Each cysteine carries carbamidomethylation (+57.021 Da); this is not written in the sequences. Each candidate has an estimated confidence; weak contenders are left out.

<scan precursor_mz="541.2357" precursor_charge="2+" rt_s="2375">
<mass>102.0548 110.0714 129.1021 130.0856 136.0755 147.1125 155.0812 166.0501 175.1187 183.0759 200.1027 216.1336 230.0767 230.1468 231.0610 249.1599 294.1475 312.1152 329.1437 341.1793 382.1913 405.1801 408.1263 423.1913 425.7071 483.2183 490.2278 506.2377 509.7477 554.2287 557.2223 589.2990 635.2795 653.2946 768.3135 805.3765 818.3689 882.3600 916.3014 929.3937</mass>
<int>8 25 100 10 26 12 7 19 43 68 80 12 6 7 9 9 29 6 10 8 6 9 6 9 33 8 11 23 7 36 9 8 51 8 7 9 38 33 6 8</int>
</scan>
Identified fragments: 147.1125 y_1 +K; 294.1475 y_2 +M[+15.9949]; 423.1913 y_3 +E; 554.2287 y_4 +M; 653.2946 y_5 +V; 768.3135 y_6 +D; 882.3600 y_7 +N; 200.1027 b_2 +AQ; 129.1021 y_1-H2O; 130.0856 y_1-NH3; 230.1468 y_2-CH4SO; 405.1801 y_3-H2O; 490.2278 y_4-CH4SO; 589.2990 y_5-CH4SO; 635.2795 y_5-H2O; 818.3689 y_7-CH4SO; 183.0759 b_2-NH3; 230.0767 int. ND; 329.1437 int. NDV; 408.1263 int. MEM[+15.9949]; 102.0548 imm(E)
First choice: AQNDVMEM[+15.9949]K
Match confidence: high, 99%
Modifications: oxidation on M8; Chemical formula: C42H72N12O17S2; Monoisotopic mass: 1080.4580 Da; Precursor mass error: -1.0 ppm; Intensity explained: 67%; Protein match: B-cell receptor-associated protein 29 (BCAP29, Q9UHQ4); Taxon: Homo sapiens

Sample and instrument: The sample analysed here came from Homo sapiens. Experimental condition: strain: primary erythroid progenitor (CFU-E) cells; material: whole cell lysate; clinical group: healthy donor; treatment: unstimulated, growth factor deprived; method: label-free LC-MS/MS, Q Exactive. Cleavage enzyme: trypsin. The fragments were produced by HCD.